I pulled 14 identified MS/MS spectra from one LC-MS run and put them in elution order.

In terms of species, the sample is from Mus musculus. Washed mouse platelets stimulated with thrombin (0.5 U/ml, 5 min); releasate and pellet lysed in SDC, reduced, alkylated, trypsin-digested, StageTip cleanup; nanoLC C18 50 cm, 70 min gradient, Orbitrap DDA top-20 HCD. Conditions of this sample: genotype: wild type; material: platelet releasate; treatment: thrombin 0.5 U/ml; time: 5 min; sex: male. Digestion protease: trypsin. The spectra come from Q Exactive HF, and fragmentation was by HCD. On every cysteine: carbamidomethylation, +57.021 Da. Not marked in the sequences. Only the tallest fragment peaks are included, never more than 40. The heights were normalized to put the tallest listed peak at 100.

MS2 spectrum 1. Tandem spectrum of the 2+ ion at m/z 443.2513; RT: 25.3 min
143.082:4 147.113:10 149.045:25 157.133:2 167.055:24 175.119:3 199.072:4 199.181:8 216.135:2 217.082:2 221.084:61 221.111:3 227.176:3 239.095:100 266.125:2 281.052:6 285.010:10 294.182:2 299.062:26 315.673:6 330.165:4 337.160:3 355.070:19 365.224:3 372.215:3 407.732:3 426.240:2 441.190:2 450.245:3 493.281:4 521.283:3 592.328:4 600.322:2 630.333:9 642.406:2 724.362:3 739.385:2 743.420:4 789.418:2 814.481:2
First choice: AALHQAFK
Confidence: 90%
Calculated mass: 884.4868 Da; Explained intensity: 15%; Organism: Mus musculus
Peak labels:
143.082 4 b2
147.113 10 y1
149.045 25 unknown
157.133 2 unknown
167.055 24 unknown
175.119 3 unknown
199.072 4 unknown
199.181 8 unknown
216.135 2 unknown
217.082 2 unknown
221.084 61 unknown
221.111 3 unknown
227.176 3 unknown
239.095 100 unknown
266.125 2 unknown
281.052 6 unknown
285.010 10 unknown
294.182 2 y2
299.062 26 unknown
315.673 6 y5 2+
330.165 4 unknown
337.160 3 unknown
355.070 19 unknown
365.224 3 y3
372.215 3 y6 2+
407.732 3 y7 2+
426.240 2 unknown
441.190 2 unknown
450.245 3 unknown
493.281 4 y4
521.283 3 b5
592.328 4 b6
600.322 2 unknown
630.333 9 y5
642.406 2 unknown
724.362 3 unknown
739.385 2 b7
743.420 4 y6
789.418 2 unknown
814.481 2 unknown

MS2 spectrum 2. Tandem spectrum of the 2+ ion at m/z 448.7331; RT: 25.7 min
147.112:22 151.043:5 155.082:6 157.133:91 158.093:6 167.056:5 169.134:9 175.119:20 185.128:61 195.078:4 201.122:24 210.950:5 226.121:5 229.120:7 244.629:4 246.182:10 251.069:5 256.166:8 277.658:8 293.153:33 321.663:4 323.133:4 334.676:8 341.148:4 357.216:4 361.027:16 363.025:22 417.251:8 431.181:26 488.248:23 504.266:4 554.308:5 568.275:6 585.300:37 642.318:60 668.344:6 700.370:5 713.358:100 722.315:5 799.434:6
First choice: DLNHIER
Confidence: 85%
Calculated mass: 895.4512 Da; Explained intensity: 13%; Organism: Mus musculus
Peak labels:
147.112 22 unknown
151.043 5 unknown
155.082 6 unknown
157.133 91 unknown
158.093 6 y1-NH3
167.056 5 unknown
169.134 9 unknown
175.119 20 y1
185.128 61 unknown
195.078 4 unknown
201.122 24 a2
210.950 5 unknown
226.121 5 unknown
229.120 7 b2
244.629 4 unknown
246.182 10 unknown
251.069 5 unknown
256.166 8 unknown
277.658 8 y4 2+
293.153 33 unknown
321.663 4 unknown
323.133 4 unknown
334.676 8 y5 2+
341.148 4 unknown
357.216 4 unknown
361.027 16 unknown
363.025 22 unknown
417.251 8 y3
431.181 26 unknown
488.248 23 unknown
504.266 4 unknown
554.308 5 y4
568.275 6 unknown
585.300 37 unknown
642.318 60 unknown
668.344 6 y5
700.370 5 unknown
713.358 100 unknown
722.315 5 unknown
799.434 6 unknown

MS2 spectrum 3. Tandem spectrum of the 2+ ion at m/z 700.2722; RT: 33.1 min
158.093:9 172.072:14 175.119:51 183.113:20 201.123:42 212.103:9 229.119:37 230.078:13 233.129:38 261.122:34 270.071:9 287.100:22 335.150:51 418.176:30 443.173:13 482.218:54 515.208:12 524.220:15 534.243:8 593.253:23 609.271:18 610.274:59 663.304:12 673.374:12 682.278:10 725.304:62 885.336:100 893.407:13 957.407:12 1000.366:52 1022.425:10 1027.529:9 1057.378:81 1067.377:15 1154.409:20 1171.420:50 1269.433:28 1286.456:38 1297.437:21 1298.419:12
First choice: LDNGDCDQFCR
Confidence: 99%
Calculated mass: 1398.5292 Da; Explained intensity: 73%; Organism: Mus musculus
Peak labels:
158.093 9 y1-NH3
172.072 14 internal NG
175.119 51 y1
183.113 20 unknown
201.123 42 a2
212.103 9 unknown
229.119 37 b2
230.078 13 internal DN
233.129 38 unknown
261.122 34 unknown
270.071 9 unknown
287.100 22 internal DNG
335.150 51 y2
418.176 30 unknown
443.173 13 y6 2+
482.218 54 y3
515.208 12 b5
524.220 15 unknown
534.243 8 unknown
593.253 23 y4-NH3
609.271 18 unknown
610.274 59 y4
663.304 12 unknown
673.374 12 unknown
682.278 10 unknown
725.304 62 y5
885.336 100 y6
893.407 13 unknown
957.407 12 unknown
1000.366 52 y7
1022.425 10 unknown
1027.529 9 unknown
1057.378 81 y8
1067.377 15 unknown
1154.409 20 y9-NH3
1171.420 50 y9
1269.433 28 y10-NH3
1286.456 38 y10
1297.437 21 unknown
1298.419 12 unknown

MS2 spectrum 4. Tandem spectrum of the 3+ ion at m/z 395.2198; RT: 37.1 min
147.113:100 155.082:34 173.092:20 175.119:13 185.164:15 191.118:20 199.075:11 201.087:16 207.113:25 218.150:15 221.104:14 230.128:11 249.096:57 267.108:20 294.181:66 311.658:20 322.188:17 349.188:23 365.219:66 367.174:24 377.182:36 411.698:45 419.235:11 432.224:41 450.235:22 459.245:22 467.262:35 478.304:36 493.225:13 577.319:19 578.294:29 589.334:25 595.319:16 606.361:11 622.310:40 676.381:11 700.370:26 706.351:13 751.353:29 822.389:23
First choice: KGYTQQLAFK
Confidence: 99%
Calculated mass: 1182.6397 Da; Explained intensity: 40%; Organism: Mus musculus
Peak labels:
147.113 100 y1
155.082 34 unknown
173.092 20 unknown
175.119 13 unknown
185.164 15 unknown
191.118 20 unknown
199.075 11 unknown
201.087 16 unknown
207.113 25 unknown
218.150 15 unknown
221.104 14 unknown
230.128 11 unknown
249.096 57 unknown
267.108 20 unknown
294.181 66 y2
311.658 20 unknown
322.188 17 unknown
349.188 23 b3
365.219 66 y3
367.174 24 unknown
377.182 36 unknown
411.698 45 unknown
419.235 11 unknown
432.224 41 b4-H2O
450.235 22 b4
459.245 22 unknown
467.262 35 unknown
478.304 36 y4
493.225 13 unknown
577.319 19 unknown
578.294 29 b5
589.334 25 y5-NH3
595.319 16 unknown
606.361 11 y5
622.310 40 unknown
676.381 11 unknown
700.370 26 unknown
706.351 13 b6
751.353 29 unknown
822.389 23 unknown
Probably mixed in: EAYAEYHFR, charge 3, m/z 395.85; its peaks: y1 175.119, b2 201.087, y2 322.188, y3 459.245, y4 622.310, y5 751.353, y6 822.389

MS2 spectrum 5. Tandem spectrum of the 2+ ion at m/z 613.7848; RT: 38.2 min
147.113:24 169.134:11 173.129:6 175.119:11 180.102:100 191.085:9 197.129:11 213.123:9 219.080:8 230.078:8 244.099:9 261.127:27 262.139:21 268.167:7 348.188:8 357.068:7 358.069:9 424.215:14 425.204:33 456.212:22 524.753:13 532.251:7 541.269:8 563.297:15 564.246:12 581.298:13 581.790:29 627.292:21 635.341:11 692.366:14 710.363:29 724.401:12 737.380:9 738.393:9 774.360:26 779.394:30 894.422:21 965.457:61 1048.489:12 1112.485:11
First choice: VSEHFSAM(ox)FR
Confidence: 90%
Calculated mass: 1225.5550 Da; Explained intensity: 20%; Organism: Mus musculus
Peak labels:
147.113 24 unknown
169.134 11 unknown
173.129 6 unknown
175.119 11 y1
180.102 100 unknown
191.085 9 unknown
197.129 11 unknown
213.123 9 unknown
219.080 8 unknown
230.078 8 unknown
244.099 9 unknown
261.127 27 unknown
262.139 21 unknown
268.167 7 unknown
348.188 8 unknown
357.068 7 unknown
358.069 9 unknown
424.215 14 y7-CH4SO 2+
425.204 33 unknown
456.212 22 y7 2+
524.753 13 unknown
532.251 7 y9-CH4SO 2+
541.269 8 unknown
563.297 15 unknown
564.246 12 y9 2+
581.298 13 unknown
581.790 29 unknown
627.292 21 y5
635.341 11 unknown
692.366 14 unknown
710.363 29 y6-CH4SO
724.401 12 unknown
737.380 9 unknown
738.393 9 unknown
774.360 26 y6
779.394 30 unknown
894.422 21 unknown
965.457 61 unknown
1048.489 12 unknown
1112.485 11 unknown

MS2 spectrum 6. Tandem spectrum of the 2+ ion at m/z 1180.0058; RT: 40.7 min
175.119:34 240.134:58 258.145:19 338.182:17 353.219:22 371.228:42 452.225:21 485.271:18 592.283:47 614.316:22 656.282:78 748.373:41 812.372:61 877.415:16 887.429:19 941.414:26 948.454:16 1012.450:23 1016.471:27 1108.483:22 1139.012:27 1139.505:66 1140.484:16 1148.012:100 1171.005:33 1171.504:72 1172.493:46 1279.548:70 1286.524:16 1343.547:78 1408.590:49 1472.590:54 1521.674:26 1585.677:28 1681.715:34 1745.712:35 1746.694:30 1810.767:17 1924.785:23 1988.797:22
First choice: EKLNECLEGNCAEGVGM(ox)NYR
Confidence: 99%
Calculated mass: 2358.0039 Da; Explained intensity: 89%; Organism: Bos taurus
Peak labels:
175.119 34 y1
240.134 58 b2-H2O
258.145 19 b2
338.182 17 y2
353.219 22 b3-H2O
371.228 42 b3
452.225 21 y3
485.271 18 b4
592.283 47 y5-CH4SO
614.316 22 b5
656.282 78 y5
748.373 41 y7-CH4SO
812.372 61 y7
877.415 16 y8-CH4SO
887.429 19 b7
941.414 26 y8
948.454 16 y9-CH4SO
1012.450 23 y9
1016.471 27 b8
1108.483 22 y10-CH4SO
1139.012 27 unknown
1139.505 66 unknown
1140.484 16 unknown
1148.012 100 prec-CH4SO 2+
1171.005 33 prec-H2O 2+
1171.504 72 prec-NH3 2+
1172.493 46 y10
1279.548 70 y12-CH4SO
1286.524 16 y11
1343.547 78 y12
1408.590 49 y13-CH4SO
1472.590 54 y13
1521.674 26 y14-CH4SO
1585.677 28 y14
1681.715 34 y15-CH4SO
1745.712 35 y15
1746.694 30 unknown
1810.767 17 unknown
1924.785 23 y17-CH4SO
1988.797 22 y17

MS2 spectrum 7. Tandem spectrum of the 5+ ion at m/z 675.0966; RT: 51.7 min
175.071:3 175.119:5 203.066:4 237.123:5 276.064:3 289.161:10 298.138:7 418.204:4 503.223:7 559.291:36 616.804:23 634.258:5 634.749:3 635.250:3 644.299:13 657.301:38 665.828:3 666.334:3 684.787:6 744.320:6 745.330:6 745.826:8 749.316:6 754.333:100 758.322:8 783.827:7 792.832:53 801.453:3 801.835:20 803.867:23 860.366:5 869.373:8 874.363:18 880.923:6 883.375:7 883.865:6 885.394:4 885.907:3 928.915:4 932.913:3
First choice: DSIESSSHEHGTTFSYVCDDGFRIPEENR
Confidence: 90%
Calculated mass: 3370.4433 Da; Explained intensity: 79%; Organism: Mus musculus
Peak labels:
175.071 3 a2
175.119 5 y1
203.066 4 b2
237.123 5 unknown
276.064 3 internal CD
289.161 10 y2
298.138 7 b3-H2O
418.204 4 y3
503.223 7 y12 3+
559.291 36 y9 2+
616.804 23 y10 2+
634.258 5 b12 2+
634.749 3 unknown
635.250 3 unknown
644.299 13 y5
657.301 38 unknown
665.828 3 unknown
666.334 3 unknown
684.787 6 b13 2+
744.320 6 unknown
745.330 6 y12-H2O 2+
745.826 8 y12-NH3 2+
749.316 6 b14-H2O 2+
754.333 100 y12 2+
758.322 8 b14 2+
783.827 7 unknown
792.832 53 b15-H2O 2+
801.453 3 unknown
801.835 20 b15 2+
803.867 23 y13 2+
860.366 5 unknown
869.373 8 unknown
874.363 18 b16-H2O 2+
880.923 6 unknown
883.375 7 b16 2+
883.865 6 unknown
885.394 4 y14 2+
885.907 3 unknown
928.915 4 y15 2+
932.913 3 unknown

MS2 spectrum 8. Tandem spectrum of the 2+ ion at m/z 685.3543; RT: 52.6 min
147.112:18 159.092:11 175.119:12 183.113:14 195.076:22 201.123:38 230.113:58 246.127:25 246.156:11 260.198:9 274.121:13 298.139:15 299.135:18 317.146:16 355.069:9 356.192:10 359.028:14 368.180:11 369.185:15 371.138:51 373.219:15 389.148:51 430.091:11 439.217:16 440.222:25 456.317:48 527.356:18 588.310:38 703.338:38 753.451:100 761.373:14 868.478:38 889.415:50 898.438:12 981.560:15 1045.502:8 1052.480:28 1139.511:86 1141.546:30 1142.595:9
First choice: EVCLDPEAPVIK
Confidence: 99%
Calculated mass: 1368.6959 Da; Explained intensity: 38%
Peak labels:
147.112 18 y1
159.092 11 unknown
175.119 12 unknown
183.113 14 unknown
195.076 22 unknown
201.123 38 a2
230.113 58 unknown
246.127 25 unknown
246.156 11 unknown
260.198 9 y2
274.121 13 unknown
298.139 15 internal PEA
299.135 18 unknown
317.146 16 unknown
355.069 9 unknown
356.192 10 unknown
359.028 14 unknown
368.180 11 unknown
369.185 15 unknown
371.138 51 b3-H2O
373.219 15 unknown
389.148 51 b3
430.091 11 unknown
439.217 16 unknown
440.222 25 unknown
456.317 48 y4
527.356 18 y5
588.310 38 unknown
703.338 38 unknown
753.451 100 y7
761.373 14 unknown
868.478 38 y8
889.415 50 unknown
898.438 12 unknown
981.560 15 y9
1045.502 8 unknown
1052.480 28 unknown
1139.511 86 unknown
1141.546 30 unknown
1142.595 9 unknown

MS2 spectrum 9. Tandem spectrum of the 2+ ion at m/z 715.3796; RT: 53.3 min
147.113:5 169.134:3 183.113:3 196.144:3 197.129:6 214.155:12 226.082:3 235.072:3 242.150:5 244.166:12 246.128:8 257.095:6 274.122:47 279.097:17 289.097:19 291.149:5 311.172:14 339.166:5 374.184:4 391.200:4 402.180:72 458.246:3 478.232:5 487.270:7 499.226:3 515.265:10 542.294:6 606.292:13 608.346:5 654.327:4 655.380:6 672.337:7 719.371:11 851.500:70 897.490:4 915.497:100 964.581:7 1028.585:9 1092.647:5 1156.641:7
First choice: LCQIPVLGASM(ox)PK
Confidence: 99%
Calculated mass: 1428.7469 Da; Explained intensity: 85%; Organism: Mus musculus
Peak labels:
147.113 5 y1
169.134 3 internal PV-CO
183.113 3 unknown
196.144 3 unknown
197.129 6 internal PV
214.155 12 internal QI-CO
226.082 3 unknown
235.072 3 internal SM(ox)
242.150 5 internal QI
244.166 12 y2
246.128 8 a2
257.095 6 unknown
274.122 47 b2
279.097 17 unknown
289.097 19 internal CQ
291.149 5 unknown
311.172 14 unknown
339.166 5 unknown
374.184 4 a3
391.200 4 y3
402.180 72 b3
458.246 3 unknown
478.232 5 y4
487.270 7 a4
499.226 3 unknown
515.265 10 b4
542.294 6 y6-CH4SO
606.292 13 y6
608.346 5 unknown
654.327 4 unknown
655.380 6 y7-CH4SO
672.337 7 unknown
719.371 11 y7
851.500 70 y9-CH4SO
897.490 4 y9-H2O
915.497 100 y9
964.581 7 y10-CH4SO
1028.585 9 y10
1092.647 5 y11-CH4SO
1156.641 7 y11

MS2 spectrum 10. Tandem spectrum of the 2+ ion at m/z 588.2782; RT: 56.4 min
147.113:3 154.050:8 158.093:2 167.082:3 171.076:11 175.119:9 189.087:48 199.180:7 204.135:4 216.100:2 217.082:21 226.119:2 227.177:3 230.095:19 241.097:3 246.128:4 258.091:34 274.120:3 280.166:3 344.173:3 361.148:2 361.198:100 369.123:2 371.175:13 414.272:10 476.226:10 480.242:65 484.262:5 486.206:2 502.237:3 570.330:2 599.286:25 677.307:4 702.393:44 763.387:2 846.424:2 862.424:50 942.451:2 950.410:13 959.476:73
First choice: SEPCLLDWR
Confidence: 99%
Calculated mass: 1174.5441 Da; Explained intensity: 87%; Organism: Mus musculus
Peak labels:
147.113 3 unknown
154.050 8 unknown
158.093 2 y1-NH3
167.082 3 unknown
171.076 11 unknown
175.119 9 y1
189.087 48 a2
199.180 7 internal LL-CO
204.135 4 unknown
216.100 2 unknown
217.082 21 b2
226.119 2 unknown
227.177 3 internal LL
230.095 19 internal PC-CO
241.097 3 unknown
246.128 4 internal CL-CO
258.091 34 internal PC
274.120 3 internal CL
280.166 3 unknown
344.173 3 y2-NH3
361.148 2 unknown
361.198 100 y2
369.123 2 unknown
371.175 13 internal PCL
414.272 10 unknown
476.226 10 y3
480.242 65 y7 2+
484.262 5 internal PCLL
486.206 2 unknown
502.237 3 unknown
570.330 2 unknown
599.286 25 internal PCLLD
677.307 4 unknown
702.393 44 y5
763.387 2 unknown
846.424 2 unknown
862.424 50 y6
942.451 2 y7-NH3
950.410 13 unknown
959.476 73 y7

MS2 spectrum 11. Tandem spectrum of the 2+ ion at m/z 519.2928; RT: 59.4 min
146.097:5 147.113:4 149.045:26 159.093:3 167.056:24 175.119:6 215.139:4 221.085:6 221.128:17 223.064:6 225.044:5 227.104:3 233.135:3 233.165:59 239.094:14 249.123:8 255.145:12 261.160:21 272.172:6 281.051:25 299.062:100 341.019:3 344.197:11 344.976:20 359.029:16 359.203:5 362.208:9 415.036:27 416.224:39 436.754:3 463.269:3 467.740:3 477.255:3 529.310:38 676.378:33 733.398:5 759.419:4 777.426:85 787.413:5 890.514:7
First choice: FLTFLGSPR
Confidence: 99%
Calculated mass: 1036.5706 Da; Explained intensity: 54%; Organism: Mus musculus
Peak labels:
146.097 5 unknown
147.113 4 unknown
149.045 26 unknown
159.093 3 unknown
167.056 24 unknown
175.119 6 y1
215.139 4 internal LT
221.085 6 unknown
221.128 17 internal TF-CO
223.064 6 unknown
225.044 5 unknown
227.104 3 unknown
233.135 3 unknown
233.165 59 a2
239.094 14 unknown
249.123 8 internal TF
255.145 12 y2-NH3
261.160 21 b2
272.172 6 y2
281.051 25 unknown
299.062 100 unknown
341.019 3 unknown
344.197 11 b3-H2O
344.976 20 unknown
359.029 16 unknown
359.203 5 y3
362.208 9 b3
415.036 27 unknown
416.224 39 y4
436.754 3 y8-H2O 2+
463.269 3 unknown
467.740 3 unknown
477.255 3 unknown
529.310 38 y5
676.378 33 y6
733.398 5 unknown
759.419 4 y7-H2O
777.426 85 y7
787.413 5 unknown
890.514 7 y8

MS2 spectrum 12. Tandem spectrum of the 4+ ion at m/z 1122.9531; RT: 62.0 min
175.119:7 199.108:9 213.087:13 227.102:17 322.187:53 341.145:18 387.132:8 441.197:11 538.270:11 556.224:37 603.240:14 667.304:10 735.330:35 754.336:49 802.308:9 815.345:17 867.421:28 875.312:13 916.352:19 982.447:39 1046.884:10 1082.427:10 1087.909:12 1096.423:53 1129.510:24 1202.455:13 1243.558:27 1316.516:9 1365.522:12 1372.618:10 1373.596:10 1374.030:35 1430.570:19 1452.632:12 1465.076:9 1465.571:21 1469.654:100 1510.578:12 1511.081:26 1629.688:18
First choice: DSDGDGRGDACKDDFDHDNVPDIDDICPENFDISETDFR
Confidence: 90%
Calculated mass: 4487.7939 Da; Explained intensity: 91%; Organism: Mus musculus
Peak labels:
175.119 7 y1
199.108 9 internal PE-CO
213.087 13 internal PD
227.102 17 internal PE
322.187 53 y2
341.145 18 internal PEN
387.132 8 internal CPE
441.197 11 internal PDID
538.270 11 unknown
556.224 37 internal PDIDD
603.240 14 internal PENFD
667.304 10 y5
735.330 35 y12 2+
754.336 49 y6
802.308 9 unknown
815.345 17 y13 2+
867.421 28 y7
875.312 13 b9
916.352 19 b25 3+
982.447 39 y8
1046.884 10 b19 2+
1082.427 10 unknown
1087.909 12 b20-NH3 2+
1096.423 53 b20 2+
1129.510 24 y9
1202.455 13 b22 2+
1243.558 27 y10
1316.516 9 b24 2+
1365.522 12 b25-NH3 2+
1372.618 10 unknown
1373.596 10 unknown
1374.030 35 b25 2+
1430.570 19 b26 2+
1452.632 12 y12-NH3
1465.076 9 unknown
1465.571 21 unknown
1469.654 100 y12
1510.578 12 b27 2+
1511.081 26 b27 2+ M+1
1629.688 18 y13

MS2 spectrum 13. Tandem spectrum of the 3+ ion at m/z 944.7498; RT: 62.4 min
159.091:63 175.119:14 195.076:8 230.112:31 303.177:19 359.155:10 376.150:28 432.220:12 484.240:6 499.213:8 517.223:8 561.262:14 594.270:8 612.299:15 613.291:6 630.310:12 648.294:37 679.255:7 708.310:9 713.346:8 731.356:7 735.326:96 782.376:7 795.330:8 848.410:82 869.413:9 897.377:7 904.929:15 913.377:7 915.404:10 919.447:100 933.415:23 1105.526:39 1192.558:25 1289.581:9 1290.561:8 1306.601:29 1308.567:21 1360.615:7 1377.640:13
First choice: TQEGTLTSDPYDFANSWALSSEEQR
Confidence: 90%
Calculated mass: 2831.2522 Da; Explained intensity: 88%; Organism: Mus musculus
Peak labels:
159.091 63 Imm-W
175.119 14 y1
195.076 8 unknown
230.112 31 b2
303.177 19 y2
359.155 10 b3
376.150 28 internal DPY
432.220 12 y3
484.240 6 unknown
499.213 8 b5-H2O
517.223 8 b5
561.262 14 y4
594.270 8 unknown
612.299 15 b6-H2O
613.291 6 unknown
630.310 12 b6
648.294 37 y5
679.255 7 unknown
708.310 9 unknown
713.346 8 b7-H2O
731.356 7 b7
735.326 96 y6
782.376 7 unknown
795.330 8 unknown
848.410 82 y7
869.413 9 unknown
897.377 7 unknown
904.929 15 unknown
913.377 7 unknown
915.404 10 b9-H2O
919.447 100 y8
933.415 23 b9
1105.526 39 y9
1192.558 25 y10
1289.581 9 y11-NH3
1290.561 8 unknown
1306.601 29 y11
1308.567 21 b12
1360.615 7 y12-NH3
1377.640 13 y12

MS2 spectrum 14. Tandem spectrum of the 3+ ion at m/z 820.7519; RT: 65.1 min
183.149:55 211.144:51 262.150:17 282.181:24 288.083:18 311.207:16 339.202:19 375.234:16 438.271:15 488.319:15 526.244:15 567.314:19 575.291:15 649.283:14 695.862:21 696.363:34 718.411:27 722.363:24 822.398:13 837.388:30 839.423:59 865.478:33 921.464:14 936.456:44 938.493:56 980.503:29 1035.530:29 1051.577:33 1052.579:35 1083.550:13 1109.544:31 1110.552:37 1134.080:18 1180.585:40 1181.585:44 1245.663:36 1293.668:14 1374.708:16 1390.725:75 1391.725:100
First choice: GDDFLTPAGLVEPLVVDFGNAWK
Confidence: 90%
Calculated mass: 2459.2373 Da; Explained intensity: 19%; Organism: Mus musculus
Peak labels:
183.149 55 unknown
211.144 51 unknown
262.150 17 unknown
282.181 24 unknown
288.083 18 b3
311.207 16 unknown
339.202 19 unknown
375.234 16 unknown
438.271 15 unknown
488.319 15 unknown
526.244 15 unknown
567.314 19 unknown
575.291 15 y5
649.283 14 b6
695.862 21 unknown
696.363 34 unknown
718.411 27 unknown
722.363 24 y6
822.398 13 unknown
837.388 30 y7
839.423 59 unknown
865.478 33 unknown
921.464 14 unknown
936.456 44 y8
938.493 56 unknown
980.503 29 unknown
1035.530 29 y9
1051.577 33 unknown
1052.579 35 unknown
1083.550 13 unknown
1109.544 31 unknown
1110.552 37 unknown
1134.080 18 unknown
1180.585 40 unknown
1181.585 44 unknown
1245.663 36 y11
1293.668 14 unknown
1374.708 16 y12
1390.725 75 unknown
1391.725 100 unknown